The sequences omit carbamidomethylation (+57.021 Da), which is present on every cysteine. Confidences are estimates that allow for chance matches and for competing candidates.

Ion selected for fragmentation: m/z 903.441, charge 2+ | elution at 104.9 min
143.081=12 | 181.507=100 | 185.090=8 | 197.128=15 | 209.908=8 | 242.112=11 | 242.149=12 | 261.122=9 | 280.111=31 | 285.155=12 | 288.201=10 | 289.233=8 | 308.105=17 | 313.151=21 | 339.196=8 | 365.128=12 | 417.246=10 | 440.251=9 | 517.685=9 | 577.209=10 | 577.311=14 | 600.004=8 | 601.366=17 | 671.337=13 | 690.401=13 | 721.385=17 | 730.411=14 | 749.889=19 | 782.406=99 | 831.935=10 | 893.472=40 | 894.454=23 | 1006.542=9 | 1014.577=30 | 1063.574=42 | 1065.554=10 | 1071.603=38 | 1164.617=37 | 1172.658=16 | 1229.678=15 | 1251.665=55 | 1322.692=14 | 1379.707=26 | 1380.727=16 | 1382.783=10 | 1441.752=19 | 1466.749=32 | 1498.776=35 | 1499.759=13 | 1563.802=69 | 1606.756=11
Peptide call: CFGPDGTGPNILTDITK (confident, 99%)
Mods: only the fixed ones
Molecular formula: C78H124N20O27S
Calculated mass: 1804.8666 Da
Share of listed intensity explained: 27%
Protein: Elongation factor 2 (EEF2, P13639)
Measured neutral mass: 1804.867 Da
Cleavage: one end was not made by the enzyme
Residues whose order the peaks leave open: C1-F2, P4-D5, P9-I11, T13-K17
What each peak is: a2 = 280.111, b2 = 308.105, internal-GTGP = 313.151, b3 = 365.128, b5 = 577.209, y5 = 577.311, y6 = 690.401, y14++ = 721.385, y15++ = 749.889, y9 = 1014.577, y10 = 1071.603, y11 = 1172.658, y12 = 1229.678, y14 = 1441.752, y15 = 1498.776

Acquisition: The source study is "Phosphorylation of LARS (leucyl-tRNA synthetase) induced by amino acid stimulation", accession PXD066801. The analysed material came from Homo sapiens. Protein digestion was performed with trypsin. Acquisition instrument: Orbitrap Eclipse.